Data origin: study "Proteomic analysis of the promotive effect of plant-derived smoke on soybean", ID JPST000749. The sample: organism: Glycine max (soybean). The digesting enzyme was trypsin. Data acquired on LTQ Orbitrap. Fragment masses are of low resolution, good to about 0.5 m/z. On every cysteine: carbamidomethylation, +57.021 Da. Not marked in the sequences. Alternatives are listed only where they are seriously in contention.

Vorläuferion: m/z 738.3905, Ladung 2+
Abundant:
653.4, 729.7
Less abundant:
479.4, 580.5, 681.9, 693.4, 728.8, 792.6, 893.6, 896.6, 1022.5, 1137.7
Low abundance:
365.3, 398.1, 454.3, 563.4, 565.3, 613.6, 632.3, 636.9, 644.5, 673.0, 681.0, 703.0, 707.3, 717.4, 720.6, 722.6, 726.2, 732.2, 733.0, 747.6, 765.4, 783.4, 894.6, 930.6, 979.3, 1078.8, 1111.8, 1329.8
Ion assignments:
- 365.3: y3 +AFK
- 479.4: y4 +N
- 580.5: y5 +T
- 693.4: y6 +I
- 792.6: y7 +V
- 893.6: y8 +T
- 1022.5: y9 +E
- 1137.7: y10 +D
- 653.4: y12^2 +PA
- 681.9: y13^2 +G
- 454.3: b5
- 783.4: b8 +ETV
- 896.6: b9 +I
- 1111.8: b11 +TN
- 1329.8: b13 +AF
- 563.4: y5-17
- 644.5: y12-18^2
- 673.0: y13-18^2
- 565.3: b6-18
- 765.4: b8-18
- 729.7: parent-18^2
- 894.6: y8 M+1
Candidates:
1) IGPADETVITNAFK (near certain)
Calculated mass: 1474.7668 Da; Bonds covered: 11 of 13